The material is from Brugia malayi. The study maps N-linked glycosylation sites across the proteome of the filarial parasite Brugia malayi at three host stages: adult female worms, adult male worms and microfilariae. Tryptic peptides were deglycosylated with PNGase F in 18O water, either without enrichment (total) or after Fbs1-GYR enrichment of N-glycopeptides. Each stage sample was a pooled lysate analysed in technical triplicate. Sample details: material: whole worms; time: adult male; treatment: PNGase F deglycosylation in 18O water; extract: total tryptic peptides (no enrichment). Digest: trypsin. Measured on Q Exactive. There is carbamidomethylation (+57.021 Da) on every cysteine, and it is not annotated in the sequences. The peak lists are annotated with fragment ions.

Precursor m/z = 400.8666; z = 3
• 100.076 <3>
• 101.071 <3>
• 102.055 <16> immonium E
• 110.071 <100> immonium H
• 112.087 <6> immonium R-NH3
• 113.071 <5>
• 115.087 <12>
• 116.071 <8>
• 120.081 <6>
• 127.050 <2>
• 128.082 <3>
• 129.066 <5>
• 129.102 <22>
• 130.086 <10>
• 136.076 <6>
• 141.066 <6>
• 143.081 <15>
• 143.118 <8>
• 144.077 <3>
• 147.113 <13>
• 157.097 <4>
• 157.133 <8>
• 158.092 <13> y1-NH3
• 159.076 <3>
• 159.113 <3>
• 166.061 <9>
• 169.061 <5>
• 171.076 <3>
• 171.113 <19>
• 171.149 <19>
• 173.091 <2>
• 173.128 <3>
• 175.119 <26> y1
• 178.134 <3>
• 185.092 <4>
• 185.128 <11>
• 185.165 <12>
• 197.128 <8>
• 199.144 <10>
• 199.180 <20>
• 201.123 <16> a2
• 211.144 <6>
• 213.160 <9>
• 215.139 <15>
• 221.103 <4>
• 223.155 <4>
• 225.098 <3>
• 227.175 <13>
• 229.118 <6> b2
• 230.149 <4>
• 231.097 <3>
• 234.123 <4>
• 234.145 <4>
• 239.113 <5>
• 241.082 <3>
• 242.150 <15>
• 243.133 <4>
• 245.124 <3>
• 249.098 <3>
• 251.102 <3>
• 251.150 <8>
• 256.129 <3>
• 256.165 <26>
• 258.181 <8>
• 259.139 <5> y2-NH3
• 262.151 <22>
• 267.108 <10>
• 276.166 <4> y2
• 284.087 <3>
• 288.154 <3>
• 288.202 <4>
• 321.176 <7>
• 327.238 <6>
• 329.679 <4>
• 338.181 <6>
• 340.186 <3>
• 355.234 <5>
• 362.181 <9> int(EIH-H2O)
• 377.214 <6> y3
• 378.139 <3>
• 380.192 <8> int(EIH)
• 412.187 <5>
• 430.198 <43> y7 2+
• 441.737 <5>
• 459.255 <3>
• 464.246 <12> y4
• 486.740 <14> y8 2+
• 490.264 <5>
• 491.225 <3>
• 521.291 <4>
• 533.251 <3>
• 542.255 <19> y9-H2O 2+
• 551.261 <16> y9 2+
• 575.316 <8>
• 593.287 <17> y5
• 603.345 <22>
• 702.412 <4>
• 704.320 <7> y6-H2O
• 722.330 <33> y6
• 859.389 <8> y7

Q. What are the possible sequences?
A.
* VEIHEESTTR - almost certain, 99%